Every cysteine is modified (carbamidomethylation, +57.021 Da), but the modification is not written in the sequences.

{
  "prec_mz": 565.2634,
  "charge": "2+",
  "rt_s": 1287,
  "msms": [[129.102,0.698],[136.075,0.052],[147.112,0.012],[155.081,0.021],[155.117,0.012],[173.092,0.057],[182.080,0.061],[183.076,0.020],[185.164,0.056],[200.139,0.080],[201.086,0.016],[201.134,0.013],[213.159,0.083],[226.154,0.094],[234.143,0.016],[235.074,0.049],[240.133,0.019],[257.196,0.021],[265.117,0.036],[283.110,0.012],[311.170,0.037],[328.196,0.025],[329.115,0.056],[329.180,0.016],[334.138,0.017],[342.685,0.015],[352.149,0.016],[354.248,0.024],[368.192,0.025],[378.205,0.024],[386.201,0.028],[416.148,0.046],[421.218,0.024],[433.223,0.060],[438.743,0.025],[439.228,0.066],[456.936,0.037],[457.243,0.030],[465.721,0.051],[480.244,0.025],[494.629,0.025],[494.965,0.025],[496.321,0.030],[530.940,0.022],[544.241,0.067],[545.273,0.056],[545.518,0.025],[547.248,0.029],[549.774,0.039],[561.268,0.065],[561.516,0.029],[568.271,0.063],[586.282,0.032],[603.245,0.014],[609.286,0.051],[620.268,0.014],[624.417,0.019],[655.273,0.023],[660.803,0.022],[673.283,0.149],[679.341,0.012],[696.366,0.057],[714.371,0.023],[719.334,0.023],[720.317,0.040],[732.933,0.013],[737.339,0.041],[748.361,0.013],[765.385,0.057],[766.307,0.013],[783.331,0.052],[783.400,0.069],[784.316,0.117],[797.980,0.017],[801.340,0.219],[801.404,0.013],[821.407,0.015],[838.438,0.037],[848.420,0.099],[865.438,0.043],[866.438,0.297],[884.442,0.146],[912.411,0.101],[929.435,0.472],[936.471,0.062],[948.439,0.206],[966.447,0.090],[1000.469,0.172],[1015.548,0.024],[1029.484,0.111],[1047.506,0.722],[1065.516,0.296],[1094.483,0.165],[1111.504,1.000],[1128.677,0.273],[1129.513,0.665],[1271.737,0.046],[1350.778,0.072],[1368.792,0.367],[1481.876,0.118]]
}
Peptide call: EAKQEKSM[Oxidation]Y
Confidence in the match: 0.99
Other contenders: none found
PTMs: oxidation on M8 | Explained intensity: 38% | Bonds covered: 8 of 8 | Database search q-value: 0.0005 | Source protein: Zinc finger protein 770 (ZNF770, Q6IQ21) | Location: 119-127 | Neutral mass: 1128.512 Da | Order taken from the database: none
Labelled peaks:
182.080 y1
329.115 y2
416.148 y3
544.241 y4
673.283 y5
801.340 y6
929.435 y7
1000.469 y8
201.086 b2
329.180 b3
457.243 b4
586.282 b5
714.371 b6
801.404 b7
948.439 b8
265.117 y2-CH4SO
352.149 y3-CH4SO
480.244 y4-CH4SO
609.286 y5-CH4SO
655.273 y5-H2O
737.339 y6-CH4SO
783.331 y6-H2O
784.316 y6-NH3
865.438 y7-CH4SO
912.411 y7-NH3
936.471 y8-CH4SO
183.076 b2-H2O
311.170 b3-H2O
439.228 b4-H2O
568.271 b5-H2O
696.366 b6-H2O
783.400 b7-H2O
884.442 b8-CH4SO
465.721 b8-H2O++
173.092 a2
1129.513 p
328.196 internal AKQ
368.192 internal KQE-H2O
386.201 internal KQE
136.075 immonium Y

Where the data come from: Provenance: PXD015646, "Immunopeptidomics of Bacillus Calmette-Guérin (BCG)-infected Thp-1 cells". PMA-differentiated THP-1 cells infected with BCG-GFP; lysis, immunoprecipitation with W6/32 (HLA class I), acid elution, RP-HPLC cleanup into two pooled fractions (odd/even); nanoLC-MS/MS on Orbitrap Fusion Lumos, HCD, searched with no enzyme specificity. Recorded for this sample: organism: Homo sapiens infected with Mycobacterium bovis BCG; strain: THP-1; material: macrophage-like cells (PMA-differentiated); treatment: infection with BCG-GFP; extract: HLA class I-bound peptides (W6/32 immunoprecipitation); fraction: pooled even HPLC fractions. Which protease was used? None; the peptides were measured undigested. Instrument | Orbitrap Fusion Lumos.